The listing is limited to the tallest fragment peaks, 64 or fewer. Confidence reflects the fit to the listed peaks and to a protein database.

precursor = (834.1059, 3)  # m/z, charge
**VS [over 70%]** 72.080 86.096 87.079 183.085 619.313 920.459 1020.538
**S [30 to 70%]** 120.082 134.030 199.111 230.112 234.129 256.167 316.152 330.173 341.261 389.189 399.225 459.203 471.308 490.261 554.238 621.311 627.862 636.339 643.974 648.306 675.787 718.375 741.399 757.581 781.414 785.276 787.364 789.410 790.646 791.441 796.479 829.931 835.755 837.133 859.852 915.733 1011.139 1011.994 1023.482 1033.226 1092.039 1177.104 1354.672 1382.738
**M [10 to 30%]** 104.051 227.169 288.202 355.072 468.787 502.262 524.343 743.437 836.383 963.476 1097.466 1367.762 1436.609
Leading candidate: LILDLLDADSLEAVVMAVEDSLR - 0.85; alternatively other - 0.15
Modified residues: none
Molecular formula: C109H186N26O38S
Calculated mass: 2499.3142 Da
Precursor mass error: -7.3 ppm
Bonds covered: 8 of 22
Observed mass: 2499.296 Da
Order taken from the database: L1-D7, A8-A13, D20-S21, L22-R23
Ion assignments: Imm-V at 72.080; Imm-L/I at 86.096; Imm-M at 104.051; y2 at 288.202; int(DSL) at 316.152; int(EAVV) at 399.225; y4 at 490.261; y5 at 619.313; y6 at 718.375; y7 at 789.410; b7 at 796.479; y8 at 920.459; b13 at 1382.738

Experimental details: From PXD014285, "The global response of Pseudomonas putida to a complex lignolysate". The specimen is from Pseudomonas putida KT2440. Sample details: strain: KT2440; material: cell pellet; time: 10 hours. Protease for the digest: trypsin. The experiment used 6550 iFunnel Q-TOF LC/MS as its mass spectrometer.